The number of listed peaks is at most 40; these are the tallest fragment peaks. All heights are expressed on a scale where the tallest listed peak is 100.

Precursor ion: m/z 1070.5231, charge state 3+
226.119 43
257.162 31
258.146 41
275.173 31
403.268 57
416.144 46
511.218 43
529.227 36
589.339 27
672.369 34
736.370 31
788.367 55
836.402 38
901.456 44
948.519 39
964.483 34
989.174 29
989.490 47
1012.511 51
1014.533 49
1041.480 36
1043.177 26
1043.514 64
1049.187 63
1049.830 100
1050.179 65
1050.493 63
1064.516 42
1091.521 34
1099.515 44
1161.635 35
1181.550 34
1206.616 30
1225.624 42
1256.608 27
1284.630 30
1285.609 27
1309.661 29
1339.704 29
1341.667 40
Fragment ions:
y2 +QK	275.173
y3 +K	403.268
y5 +AD	589.339
y6 +M[Oxidation]	736.370
y8 +YI	1012.511
y10 +NV	1225.624
y21^2+	1284.630
b4	416.144
b5 +I	529.227
b8 +LGH	836.402
b9 +K	964.483
b11 +LE	1206.616
b19^2+	1099.515
y2-H2O	257.162
y2-NH3	258.146
y6-CH4SO	672.369
y8-CH4SO	948.519
y10-CH4SO	1161.635
b5-H2O	511.218
b18-NH3^2+	1041.480
parent-CH4SO^3+	1049.187
parent-H2O^3+	1064.516
Candidate: EDGNILGHKLEYNYNSHNVYIM[Oxidation]ADKQK (prob. 0.90)
Elemental formula: C140H213N39O46S
Error: +7.1 ppm
Explained intensity: 52%
Bond coverage: 12 of 26
Protein match: Green fluorescent protein (GFP, P42212)
Taxon: Aequorea victoria
Neutral mass: 3208.547 Da
Residues the ladder does not order: E1-N4, G7-H8, L10-E11, Y12-H17, N18-V19, Y20-I21, A23-D24, Q26-K27

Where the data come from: The sample was sourced from Dictyostelium discoideum. Digest: trypsin. Instrument used: Q Exactive. Fragmentation used: HCD.